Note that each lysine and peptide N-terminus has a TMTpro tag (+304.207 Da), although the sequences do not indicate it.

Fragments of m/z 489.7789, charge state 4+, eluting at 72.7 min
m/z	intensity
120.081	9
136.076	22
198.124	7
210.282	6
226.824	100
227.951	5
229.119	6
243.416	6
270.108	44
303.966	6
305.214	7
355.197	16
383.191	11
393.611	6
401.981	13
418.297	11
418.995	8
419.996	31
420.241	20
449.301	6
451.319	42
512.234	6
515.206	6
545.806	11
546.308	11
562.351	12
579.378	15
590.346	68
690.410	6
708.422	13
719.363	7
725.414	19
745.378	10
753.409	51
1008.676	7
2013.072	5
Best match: DIGYLPGDIEQK
How sure: confident
Could also be: none close
Modified residues: only the fixed ones
Calculated mass: 1955.0861 Da
Mass error: +0.2 ppm
Bond coverage: 7 of 11
Protein match: PhoH-like ATPase (phoH, Q6MPT0)
Taxon: Bdellovibrio bacteriovorus
Precursor neutral mass: 1955.086 Da
Order not fixed by the main ion series: I2-G3, P6-I9
Peak labels:
ion	m/z
imm Y	136.08
DI internal	229.12
PGD internal	270.11
intact tag	305.21
LPGD internal	383.19
b1	420.24
y1	451.32
PGDIE internal	512.23
y7^2	545.81
y7^2 isotope	546.31
a3	562.35
y2	579.38
b3	590.35
y3-18	690.41
y3	708.42
a4	725.41
b4	753.41

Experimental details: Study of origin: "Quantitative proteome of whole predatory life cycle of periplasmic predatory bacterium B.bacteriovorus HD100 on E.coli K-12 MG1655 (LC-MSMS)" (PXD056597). The sample was taken from Bdellovibrio bacteriovorus HD100. Sample details: strain: HD100 and K-12 MG1655; material: cell pellet; genotype: wild type; medium: Ca/HEPES buffer. The digesting enzyme was trypsin. The experiment used Orbitrap Fusion Lumos as its mass spectrometer.